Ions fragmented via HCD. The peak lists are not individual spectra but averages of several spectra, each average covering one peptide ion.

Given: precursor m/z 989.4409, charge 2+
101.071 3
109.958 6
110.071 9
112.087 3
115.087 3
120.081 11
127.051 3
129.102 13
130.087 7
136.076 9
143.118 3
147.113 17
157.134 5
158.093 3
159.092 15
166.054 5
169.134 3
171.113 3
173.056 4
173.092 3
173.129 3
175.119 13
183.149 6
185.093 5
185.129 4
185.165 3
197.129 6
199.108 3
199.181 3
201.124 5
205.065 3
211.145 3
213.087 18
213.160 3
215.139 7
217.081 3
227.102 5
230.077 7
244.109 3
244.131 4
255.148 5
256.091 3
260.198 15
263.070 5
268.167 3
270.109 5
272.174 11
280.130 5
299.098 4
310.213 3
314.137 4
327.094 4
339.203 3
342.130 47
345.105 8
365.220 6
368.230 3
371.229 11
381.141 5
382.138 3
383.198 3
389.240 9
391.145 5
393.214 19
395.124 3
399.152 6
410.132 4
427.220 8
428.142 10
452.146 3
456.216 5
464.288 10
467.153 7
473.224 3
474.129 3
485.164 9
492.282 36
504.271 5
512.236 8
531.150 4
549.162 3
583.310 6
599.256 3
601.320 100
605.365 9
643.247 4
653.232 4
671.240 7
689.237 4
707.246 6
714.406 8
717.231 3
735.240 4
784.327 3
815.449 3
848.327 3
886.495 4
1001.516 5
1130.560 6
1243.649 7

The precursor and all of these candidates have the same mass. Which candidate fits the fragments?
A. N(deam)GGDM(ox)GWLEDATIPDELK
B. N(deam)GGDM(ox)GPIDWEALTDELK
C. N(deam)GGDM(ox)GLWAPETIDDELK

A

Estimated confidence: 0.99
Annotation:
129.10	y1-18
130.09	y1-17
147.11	y1
159.09	imm(W)
173.06	b2
230.08	b3
260.20	y2
327.09	b4-18
342.13	int. PDE
345.11	b4
371.23	y3-18
389.24	y3
391.15	int. M(ox)GW
427.22	int. TIPD
428.14	b5-64
474.13	b5-18
485.16	b6-64
504.27	y4
531.15	b6-18
549.16	b6
583.31	y5-18
601.32	y5
671.24	b7-64
707.25	a7
714.41	y6
717.23	b7-18
735.24	b7
784.33	b8-64
815.45	y7
848.33	b8
886.50	y8
1001.52	y9
1130.56	y10
1243.65	y11